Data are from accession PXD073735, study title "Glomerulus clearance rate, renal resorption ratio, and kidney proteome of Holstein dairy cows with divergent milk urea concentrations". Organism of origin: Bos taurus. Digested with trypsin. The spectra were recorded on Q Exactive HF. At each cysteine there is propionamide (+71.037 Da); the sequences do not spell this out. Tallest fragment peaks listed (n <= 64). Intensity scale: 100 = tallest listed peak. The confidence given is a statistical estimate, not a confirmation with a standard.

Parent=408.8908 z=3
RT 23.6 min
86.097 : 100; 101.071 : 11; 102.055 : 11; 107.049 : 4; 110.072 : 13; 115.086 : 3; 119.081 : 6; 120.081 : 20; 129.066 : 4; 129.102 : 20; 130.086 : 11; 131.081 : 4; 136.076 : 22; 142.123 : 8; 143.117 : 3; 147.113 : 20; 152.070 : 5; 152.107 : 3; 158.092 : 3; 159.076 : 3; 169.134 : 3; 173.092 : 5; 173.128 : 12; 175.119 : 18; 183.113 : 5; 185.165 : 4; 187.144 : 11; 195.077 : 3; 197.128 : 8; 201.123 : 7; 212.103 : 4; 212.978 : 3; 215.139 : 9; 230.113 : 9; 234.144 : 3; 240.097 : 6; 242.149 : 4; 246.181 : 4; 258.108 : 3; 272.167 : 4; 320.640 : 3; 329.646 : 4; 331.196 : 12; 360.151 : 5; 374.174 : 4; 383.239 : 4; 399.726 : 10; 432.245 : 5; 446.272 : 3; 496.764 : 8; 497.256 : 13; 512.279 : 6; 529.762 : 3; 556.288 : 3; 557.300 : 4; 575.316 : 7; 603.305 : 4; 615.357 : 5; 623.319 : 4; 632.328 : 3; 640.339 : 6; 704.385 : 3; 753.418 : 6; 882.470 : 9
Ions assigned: y1+ +K 147.113, y2+ +V 246.181, y3+ +H 383.239, y4+ +E 512.279, y5+ +Q 640.339, y6+ +L 753.418, y7+ +E 882.470, y9++ +TQ 556.288, b2+ +LT 215.139, y1-H2O+ 129.102, y1-NH3+ 130.086, y5-NH3+ 623.319, y8-H2O++ 496.764, y8-NH3++ 497.256, b2-H2O+ 197.128, a2+ 187.144, int(TQ-H2O) 212.103, int(TQ) 230.113, int(QE-H2O) 240.097, int(LQ) 242.149, int(QE) 258.108, imm L/I 86.097, imm Q 101.071, imm E 102.055, imm H 110.072
Leading candidate: LTQELQEHVK [99%]
Formula: C53H89N15O18
Precursor error: -0.4 ppm
Explained intensity: 57%
Bonds covered: 9 of 9
Source protein: medium-chain acyl-CoA ligase (ACSM5, E1BHV3)
Location: 532-541
Organism: Bos taurus
Order taken from the database: none